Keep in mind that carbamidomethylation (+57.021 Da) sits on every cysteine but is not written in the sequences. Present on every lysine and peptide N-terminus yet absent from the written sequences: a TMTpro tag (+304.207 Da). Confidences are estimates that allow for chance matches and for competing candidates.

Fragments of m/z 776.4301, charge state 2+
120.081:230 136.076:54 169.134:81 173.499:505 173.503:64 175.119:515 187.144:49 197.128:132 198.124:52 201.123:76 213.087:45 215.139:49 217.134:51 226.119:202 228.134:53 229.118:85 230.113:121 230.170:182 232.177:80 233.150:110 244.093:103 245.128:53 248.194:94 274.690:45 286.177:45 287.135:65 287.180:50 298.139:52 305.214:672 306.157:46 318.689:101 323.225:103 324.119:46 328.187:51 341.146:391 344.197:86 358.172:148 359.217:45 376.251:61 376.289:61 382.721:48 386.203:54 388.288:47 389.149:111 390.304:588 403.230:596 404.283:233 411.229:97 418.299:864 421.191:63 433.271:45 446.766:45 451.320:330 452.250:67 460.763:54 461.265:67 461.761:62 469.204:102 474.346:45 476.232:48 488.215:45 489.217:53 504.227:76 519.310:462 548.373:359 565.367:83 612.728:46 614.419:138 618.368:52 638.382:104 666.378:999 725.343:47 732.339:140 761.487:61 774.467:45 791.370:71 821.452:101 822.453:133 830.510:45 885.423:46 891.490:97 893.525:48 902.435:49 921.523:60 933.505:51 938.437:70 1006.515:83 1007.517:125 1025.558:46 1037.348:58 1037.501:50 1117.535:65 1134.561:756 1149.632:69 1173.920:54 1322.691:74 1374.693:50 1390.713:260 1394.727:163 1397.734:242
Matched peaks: 175.119 [y1] | 403.230 [y3] | 791.370 [y6] | 938.437 [y7] | 1037.501 [y8] | 1134.561 [y9] | 418.299 [b1] | 614.419 [b3] | 761.487 [b4] | 921.523 [b5] | 1149.632 [b7] | 287.135 [y2-NH3] | 386.203 [y3-NH3] | 1117.535 [y9-NH3] | 390.304 [a1] | 893.525 [a5] | 328.187 [internal-IDV] | 344.197 [internal-PVF] | 389.149 [internal-CID] | 421.191 [internal-FCI] | 488.215 [internal-CIDV] | 504.227 [internal-PVFC] | 732.339 [internal-PVFCID] | 120.081 [imm F] | 305.214 [intact tag]
Top hit: IPVFCIDVER
Confidence in the match: 0.99
Theoretical neutral mass: 1550.8451 Da | Error: +0.3 ppm | Share of listed intensity explained: 39% | Bonds covered: 7 of 9 | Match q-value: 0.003 | Measured neutral mass: 1550.846 Da | Stretches of unproven order: I6-D7, V8-E9

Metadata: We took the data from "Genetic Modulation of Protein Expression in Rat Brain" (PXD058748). Sample: Rattus norvegicus. The sample: material: whole brain. Proteins were cut into peptides with trypsin. Fragmentation was carried out by HCD, with Orbitrap Fusion as the instrument.